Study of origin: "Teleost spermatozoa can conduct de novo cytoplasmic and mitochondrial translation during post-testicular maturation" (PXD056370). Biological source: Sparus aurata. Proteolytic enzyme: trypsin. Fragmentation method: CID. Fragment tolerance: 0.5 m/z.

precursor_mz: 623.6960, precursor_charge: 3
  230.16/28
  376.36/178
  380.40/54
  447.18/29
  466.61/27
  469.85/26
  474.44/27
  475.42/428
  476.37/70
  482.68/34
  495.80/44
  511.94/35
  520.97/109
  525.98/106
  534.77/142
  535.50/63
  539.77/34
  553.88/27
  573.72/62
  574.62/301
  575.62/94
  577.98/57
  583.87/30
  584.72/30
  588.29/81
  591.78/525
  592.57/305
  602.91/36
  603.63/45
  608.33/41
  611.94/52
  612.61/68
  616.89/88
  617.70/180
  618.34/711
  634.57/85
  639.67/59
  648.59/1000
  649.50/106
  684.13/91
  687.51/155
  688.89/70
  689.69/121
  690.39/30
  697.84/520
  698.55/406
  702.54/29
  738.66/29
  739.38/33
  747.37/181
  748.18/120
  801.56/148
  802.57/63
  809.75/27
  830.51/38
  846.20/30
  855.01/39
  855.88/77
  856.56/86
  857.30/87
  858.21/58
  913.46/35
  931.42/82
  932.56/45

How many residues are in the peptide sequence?
Number of residues: 12.

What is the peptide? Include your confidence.
  (tmt)-AQLC(cam)QTHNLVVK(tmt), 99%

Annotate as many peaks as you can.
376.36 (y1), 475.42 (y2), 574.62 (y3), 687.51 (y4), 801.56 (y5), 469.85 (y6^2), 702.54 (b4), 830.51 (b5), 931.42 (b6), 534.77 (b7^2), 591.78 (b8^2), 648.59 (b9^2), 697.84 (b10^2), 747.37 (b11^2), 525.98 (b7-H2O^2), 476.37 (y2 isotope), 575.62 (y3 isotope), 802.57 (y5 isotope), 932.56 (b6 isotope)

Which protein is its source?
Kinesin-like protein (KIF9, A0A671XH62), residues 422 to 433.

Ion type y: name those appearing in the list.
y1, y2, y3, y4, y5 and y6.

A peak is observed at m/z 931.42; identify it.
Assignment for m/z 931.42: b6, i.e. the first 6 residues (AQLCQT), charge 1+.

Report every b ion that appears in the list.
b4, b5, b6, b7, b8, b9, b10 and b11.